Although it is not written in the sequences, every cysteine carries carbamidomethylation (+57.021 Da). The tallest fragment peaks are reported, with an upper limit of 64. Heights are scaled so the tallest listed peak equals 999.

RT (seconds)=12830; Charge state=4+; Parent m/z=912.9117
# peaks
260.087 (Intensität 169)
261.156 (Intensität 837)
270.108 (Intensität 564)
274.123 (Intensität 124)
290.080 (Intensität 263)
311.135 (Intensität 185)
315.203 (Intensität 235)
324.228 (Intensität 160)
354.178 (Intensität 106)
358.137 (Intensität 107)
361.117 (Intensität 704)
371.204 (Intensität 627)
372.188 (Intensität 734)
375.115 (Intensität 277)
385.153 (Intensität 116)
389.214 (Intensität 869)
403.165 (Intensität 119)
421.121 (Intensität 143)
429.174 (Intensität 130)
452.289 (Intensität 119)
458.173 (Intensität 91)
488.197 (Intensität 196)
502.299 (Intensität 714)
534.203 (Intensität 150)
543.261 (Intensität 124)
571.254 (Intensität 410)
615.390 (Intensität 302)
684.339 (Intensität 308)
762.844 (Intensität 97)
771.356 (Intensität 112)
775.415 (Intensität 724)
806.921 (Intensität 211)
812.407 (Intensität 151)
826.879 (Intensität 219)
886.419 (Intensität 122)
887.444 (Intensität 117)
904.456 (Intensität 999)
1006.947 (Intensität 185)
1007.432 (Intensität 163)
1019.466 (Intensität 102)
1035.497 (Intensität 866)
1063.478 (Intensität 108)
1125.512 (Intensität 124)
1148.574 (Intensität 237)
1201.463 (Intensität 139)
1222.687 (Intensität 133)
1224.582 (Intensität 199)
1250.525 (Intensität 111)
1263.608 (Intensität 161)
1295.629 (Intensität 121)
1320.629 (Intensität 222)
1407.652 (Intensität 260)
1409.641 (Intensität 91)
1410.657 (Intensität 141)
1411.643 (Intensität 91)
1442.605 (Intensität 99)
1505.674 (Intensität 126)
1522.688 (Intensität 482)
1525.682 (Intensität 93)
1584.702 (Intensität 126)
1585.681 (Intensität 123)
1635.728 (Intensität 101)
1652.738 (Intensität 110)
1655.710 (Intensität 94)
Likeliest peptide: ACEPIIQNFCHDVADNQIDSGDLMECLIQNK picked at isotope +1 (prob. 85%)
Modifications: only the fixed ones | Elemental formula: C151H239N43O54S4 | Backbone bonds with an ion: 16 of 30 | Taxon: Homo sapiens | Stretches of unproven order: A1-E3, Q7-V13, A14-I18, C26-L27, N30-K31
Assignments:
- 261.156: y2+
- 389.214: y3+
- 502.299: y4+
- 775.415: y6+
- 904.456: y7+
- 1035.497: y8+
- 1148.574: y9+
- 1263.608: y10+
- 1320.629: y11+
- 1407.652: y12+
- 1522.688: y13+
- 361.117: b3+
- 458.173: b4+
- 571.254: b5+
- 684.339: b6+
- 1584.702: b13+
- 1063.478: b18++
- 1250.525: b22++
- 371.204: y3-H2O+
- 372.188: y3-NH3+
- 1505.674: y13-NH3+
- 543.261: a5+
- 260.087: int. DSG
- 274.123: int. CL
- 290.080: int. CE
- 324.228: int. PII
- 358.137: int. DNQ
- 375.115: int. DSGD
- 385.153: int. ECL-H2O
- 403.165: int. ECL
- 421.121: int. MEC
- 429.174: int. ADNQ
- 452.289: int. PIIQ
- 534.203: int. LMEC

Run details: The sample was sourced from Homo sapiens. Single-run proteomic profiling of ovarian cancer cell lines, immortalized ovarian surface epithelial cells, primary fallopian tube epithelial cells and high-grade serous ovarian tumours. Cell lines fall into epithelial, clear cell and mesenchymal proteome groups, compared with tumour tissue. Recorded for this sample: material: cell line; strain: JHOS4. The proteins were cleaved with trypsin. MS/MS fragmentation: HCD.